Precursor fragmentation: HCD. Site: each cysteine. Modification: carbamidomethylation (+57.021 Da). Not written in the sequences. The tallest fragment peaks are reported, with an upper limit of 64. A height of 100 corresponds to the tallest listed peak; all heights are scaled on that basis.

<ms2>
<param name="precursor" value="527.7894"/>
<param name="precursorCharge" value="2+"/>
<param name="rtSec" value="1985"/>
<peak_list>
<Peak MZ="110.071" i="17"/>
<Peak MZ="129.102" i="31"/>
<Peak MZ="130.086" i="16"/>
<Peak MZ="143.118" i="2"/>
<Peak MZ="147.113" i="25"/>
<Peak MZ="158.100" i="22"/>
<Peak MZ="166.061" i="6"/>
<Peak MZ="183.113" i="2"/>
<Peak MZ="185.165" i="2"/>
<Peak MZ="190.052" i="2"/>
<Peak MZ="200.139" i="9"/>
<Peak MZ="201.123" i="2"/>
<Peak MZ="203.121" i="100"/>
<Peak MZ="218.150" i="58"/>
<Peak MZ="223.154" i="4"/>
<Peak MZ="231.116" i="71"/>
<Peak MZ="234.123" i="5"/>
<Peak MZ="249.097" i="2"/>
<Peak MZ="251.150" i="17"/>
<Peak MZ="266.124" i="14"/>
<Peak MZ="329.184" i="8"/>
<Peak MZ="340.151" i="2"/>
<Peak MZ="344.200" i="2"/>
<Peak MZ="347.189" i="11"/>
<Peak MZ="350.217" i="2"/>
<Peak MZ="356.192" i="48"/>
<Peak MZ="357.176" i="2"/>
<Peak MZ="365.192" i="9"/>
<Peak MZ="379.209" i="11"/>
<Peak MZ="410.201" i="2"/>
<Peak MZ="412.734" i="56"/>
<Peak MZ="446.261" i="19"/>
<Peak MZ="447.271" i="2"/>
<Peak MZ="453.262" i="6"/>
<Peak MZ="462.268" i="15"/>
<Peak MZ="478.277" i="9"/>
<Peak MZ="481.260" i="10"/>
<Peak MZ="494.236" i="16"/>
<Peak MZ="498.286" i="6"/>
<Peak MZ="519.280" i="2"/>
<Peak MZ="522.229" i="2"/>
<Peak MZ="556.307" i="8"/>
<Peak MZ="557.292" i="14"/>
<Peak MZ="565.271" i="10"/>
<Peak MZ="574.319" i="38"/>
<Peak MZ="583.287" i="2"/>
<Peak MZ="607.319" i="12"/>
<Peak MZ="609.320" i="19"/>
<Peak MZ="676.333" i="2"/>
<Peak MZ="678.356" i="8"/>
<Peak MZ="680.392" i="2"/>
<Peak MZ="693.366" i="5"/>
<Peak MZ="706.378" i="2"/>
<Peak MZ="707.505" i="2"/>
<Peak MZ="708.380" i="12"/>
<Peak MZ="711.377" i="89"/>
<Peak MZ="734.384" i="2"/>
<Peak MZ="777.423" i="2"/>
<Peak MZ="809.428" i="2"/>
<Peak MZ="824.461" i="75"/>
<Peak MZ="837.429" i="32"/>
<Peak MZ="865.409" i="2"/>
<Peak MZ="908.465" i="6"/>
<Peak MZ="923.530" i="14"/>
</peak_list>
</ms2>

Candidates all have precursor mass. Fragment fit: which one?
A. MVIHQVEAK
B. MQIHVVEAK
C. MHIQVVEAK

A, namely MVIHQVEAK.

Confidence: confident, 99%
Fragment ions:
ion	m/z
H immonium	110.071
y1-H2O	129.102
y1-NH3	130.086
y1	147.113
y2-H2O	200.139
y2-NH3	201.123
a2	203.121
y2	218.150
internal IH-CO	223.154
b2	231.116
internal IH	251.150
internal HQ	266.124
y3-H2O	329.184
b3	344.200
y3	347.189
internal VIH	350.217
y6++	356.192
internal QVE	357.176
internal HQV	365.192
internal IHQ	379.209
y7++	412.734
y4	446.261
y8-H2O++	453.262
y8++	462.268
internal VIHQ	478.277
b4	481.260
internal HQVE	494.236
parent-NH3++	519.280
y5-H2O	556.307
y5-NH3	557.292
y5	574.319
b5	609.320
a6	680.392
y6-H2O	693.366
b6	708.380
y6	711.377
a7	809.428
y7	824.461
b7	837.429
b8	908.465
y8	923.530